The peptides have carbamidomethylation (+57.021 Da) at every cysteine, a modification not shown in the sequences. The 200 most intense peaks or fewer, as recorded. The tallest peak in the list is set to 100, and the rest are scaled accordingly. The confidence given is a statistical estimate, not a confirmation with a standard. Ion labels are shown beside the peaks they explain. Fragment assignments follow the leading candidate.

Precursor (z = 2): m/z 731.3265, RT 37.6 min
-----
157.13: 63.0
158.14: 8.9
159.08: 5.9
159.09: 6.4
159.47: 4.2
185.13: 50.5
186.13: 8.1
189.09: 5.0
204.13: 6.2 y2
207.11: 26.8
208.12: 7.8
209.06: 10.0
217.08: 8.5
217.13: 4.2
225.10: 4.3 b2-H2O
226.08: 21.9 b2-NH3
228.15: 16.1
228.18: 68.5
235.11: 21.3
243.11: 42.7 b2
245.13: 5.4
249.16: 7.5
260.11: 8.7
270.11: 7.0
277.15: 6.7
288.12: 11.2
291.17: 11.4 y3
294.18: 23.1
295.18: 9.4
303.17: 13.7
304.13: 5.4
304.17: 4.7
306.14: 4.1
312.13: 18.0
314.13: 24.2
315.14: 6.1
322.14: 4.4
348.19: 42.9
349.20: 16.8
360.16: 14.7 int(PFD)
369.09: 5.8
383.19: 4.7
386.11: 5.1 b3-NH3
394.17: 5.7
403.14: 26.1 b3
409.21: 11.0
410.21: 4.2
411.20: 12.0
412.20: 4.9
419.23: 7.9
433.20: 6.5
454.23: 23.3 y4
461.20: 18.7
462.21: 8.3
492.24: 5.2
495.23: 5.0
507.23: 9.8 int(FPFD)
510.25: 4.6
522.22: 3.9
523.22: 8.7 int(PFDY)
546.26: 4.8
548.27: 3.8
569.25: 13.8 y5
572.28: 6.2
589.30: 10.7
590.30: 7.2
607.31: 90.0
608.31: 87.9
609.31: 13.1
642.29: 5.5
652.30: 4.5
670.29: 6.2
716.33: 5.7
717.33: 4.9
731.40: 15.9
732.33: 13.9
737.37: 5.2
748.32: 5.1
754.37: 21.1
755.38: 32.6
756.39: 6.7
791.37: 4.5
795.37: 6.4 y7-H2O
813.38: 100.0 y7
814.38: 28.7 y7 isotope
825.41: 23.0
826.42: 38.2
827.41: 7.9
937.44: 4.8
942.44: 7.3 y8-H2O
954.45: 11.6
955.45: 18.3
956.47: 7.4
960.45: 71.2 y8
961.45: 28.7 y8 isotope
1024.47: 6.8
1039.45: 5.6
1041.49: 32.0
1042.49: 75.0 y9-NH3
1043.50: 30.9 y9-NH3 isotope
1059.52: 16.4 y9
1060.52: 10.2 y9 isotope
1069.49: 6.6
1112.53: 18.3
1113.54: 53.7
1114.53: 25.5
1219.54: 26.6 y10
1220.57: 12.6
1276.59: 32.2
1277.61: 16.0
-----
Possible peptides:
  NQCVFPFDYSGK | almost certain, 99%
Mods: only the fixed ones
Precursor error: -0.7 ppm
Intensity explained: 31%
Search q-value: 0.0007
Precursor neutral mass: 1460.638 Da
Peptide ends: one end was not made by the enzyme

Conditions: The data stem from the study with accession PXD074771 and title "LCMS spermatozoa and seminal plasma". The specimen is from Equus caballus. Recorded for this sample: material: spermatozoa (semen pellet). The enzyme used for digestion was trypsin. Which instrument and fragmentation? Q Exactive HF and HCD.